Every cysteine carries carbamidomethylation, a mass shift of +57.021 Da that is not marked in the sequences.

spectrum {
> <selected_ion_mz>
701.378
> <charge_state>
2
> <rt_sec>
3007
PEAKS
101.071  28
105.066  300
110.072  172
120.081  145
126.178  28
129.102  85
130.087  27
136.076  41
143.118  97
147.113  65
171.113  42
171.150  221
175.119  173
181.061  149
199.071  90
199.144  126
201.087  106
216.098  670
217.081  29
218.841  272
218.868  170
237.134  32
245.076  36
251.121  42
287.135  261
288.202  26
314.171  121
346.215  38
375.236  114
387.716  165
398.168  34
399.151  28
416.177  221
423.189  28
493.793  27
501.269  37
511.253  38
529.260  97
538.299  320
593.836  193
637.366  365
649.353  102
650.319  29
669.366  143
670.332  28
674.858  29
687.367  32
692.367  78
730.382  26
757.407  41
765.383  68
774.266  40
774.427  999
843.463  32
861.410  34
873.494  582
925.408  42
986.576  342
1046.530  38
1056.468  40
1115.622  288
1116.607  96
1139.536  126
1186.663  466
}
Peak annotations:
  774.427 y6
  216.098 b2
  873.494 y7
  1186.663 y10
  637.366 y5
  986.576 y8
  538.299 y4
  1115.622 y9
  287.135 b3
  416.177 b4
  593.836 y10^2
  175.119 y1
  110.072 immonium H
  387.716 y6^2
  314.171 int. AEL
  375.236 y3
  201.087 int. AE
  649.353 y11-NH3^2
  529.260 b5
  199.071 b2-NH3
  692.367 p-H2O^2
  765.383 b7
  136.076 immonium Y
  757.407 y6-NH3
  511.253 b5-H2O
  501.269 a5
  398.168 b4-H2O
  237.134 int. VH
  399.151 b4-NH3
  101.071 immonium Q
  493.793 y8^2
  288.202 y2
Best candidate: SQAELVHVYSLR, probability 99%
Modified residues: none; Molecular formula: C62H100N18O19; Explained intensity: 71%; Cleavages seen: 10 of 11
Likely interfering peptide: VVFMQM[Oxidation]NLM[Oxidation]EK (2+), giving y1 147.113, b2 199.144, b3 346.215, y3 423.189, y5 650.319, y7 925.408

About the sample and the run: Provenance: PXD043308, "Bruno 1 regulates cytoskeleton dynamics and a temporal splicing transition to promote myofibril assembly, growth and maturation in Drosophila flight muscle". The sample material stems from Drosophila melanogaster. Recorded for this sample: material: flight muscle. Digestion protease: trypsin. MS/MS on Q Exactive HF, fragmentation by HCD.